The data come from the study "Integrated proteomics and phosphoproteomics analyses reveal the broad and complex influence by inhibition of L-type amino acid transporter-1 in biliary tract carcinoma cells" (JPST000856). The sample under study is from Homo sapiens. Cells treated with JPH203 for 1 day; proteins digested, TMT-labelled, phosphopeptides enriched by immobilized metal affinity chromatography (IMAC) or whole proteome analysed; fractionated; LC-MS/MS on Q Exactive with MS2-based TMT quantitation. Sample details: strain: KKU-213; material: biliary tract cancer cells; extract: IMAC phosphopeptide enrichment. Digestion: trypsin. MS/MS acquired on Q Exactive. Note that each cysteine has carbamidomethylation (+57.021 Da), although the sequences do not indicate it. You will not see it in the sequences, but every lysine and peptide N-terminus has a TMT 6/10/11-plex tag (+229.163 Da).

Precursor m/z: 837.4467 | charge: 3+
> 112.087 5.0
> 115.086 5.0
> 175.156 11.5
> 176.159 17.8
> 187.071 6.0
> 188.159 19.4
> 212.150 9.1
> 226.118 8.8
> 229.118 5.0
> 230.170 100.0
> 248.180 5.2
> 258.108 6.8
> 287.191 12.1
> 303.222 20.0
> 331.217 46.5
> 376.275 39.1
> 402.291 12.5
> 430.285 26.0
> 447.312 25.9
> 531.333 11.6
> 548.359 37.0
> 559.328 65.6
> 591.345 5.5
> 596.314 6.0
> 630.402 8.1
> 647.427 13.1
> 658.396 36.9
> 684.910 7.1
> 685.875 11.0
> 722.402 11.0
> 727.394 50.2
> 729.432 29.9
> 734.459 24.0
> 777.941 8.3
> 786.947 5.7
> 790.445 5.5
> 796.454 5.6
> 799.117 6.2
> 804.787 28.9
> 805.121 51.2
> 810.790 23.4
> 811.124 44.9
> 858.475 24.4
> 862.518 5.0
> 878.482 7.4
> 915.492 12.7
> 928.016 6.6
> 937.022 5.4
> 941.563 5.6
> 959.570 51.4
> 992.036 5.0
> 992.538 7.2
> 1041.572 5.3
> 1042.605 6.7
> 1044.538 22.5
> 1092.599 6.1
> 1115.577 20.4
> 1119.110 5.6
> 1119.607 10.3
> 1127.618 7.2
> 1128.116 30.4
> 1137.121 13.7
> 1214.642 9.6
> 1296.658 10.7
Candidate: TVEVAEGEAVRT[+79.9663]PQSVTAK (0.99)
PTMs: phosphorylation on T12
Calculated monoisotopic mass: 2509.3195 Da
Cleavages seen: 18 of 18
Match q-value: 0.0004
Species: Homo sapiens
Observed mass: 2509.318 Da
Peak identities: Imm-R-NH3 = 112.09 | int. EG = 187.07 | int. PQ = 226.12 | int. VE = 229.12 | tag ion = 230.17 | int. AEG = 258.11 | a1 = 303.22 | b1 = 331.22 | y1 = 376.28 | a2 = 402.29 | b2 = 430.29 | y2 = 447.31 | a3 = 531.33 | y3 = 548.36 | b3 = 559.33 | y4-NH3 = 630.40 | y4 = 647.43 | b4 = 658.40 | y11-H3PO4++ = 684.91 | b11++ = 685.88 | b12-H3PO4++ = 727.39 | b5 = 729.43 | y5 = 734.46 | y13-H3PO4++ = 777.94 | precursor-H3PO4+++ = 804.79 | precursor-H3PO4+++ isotope = 805.12 | b6 = 858.48 | y6 = 862.52 | b7 = 915.49 | y7-H2O = 941.56 | y7 = 959.57 | y17-H3PO4++ = 992.04 | y17-H3PO4++ isotope = 992.54 | y18-H3PO4++ = 1041.57 | y8-H3PO4 = 1042.61 | b8 = 1044.54 | b9 = 1115.58 | b10 = 1214.64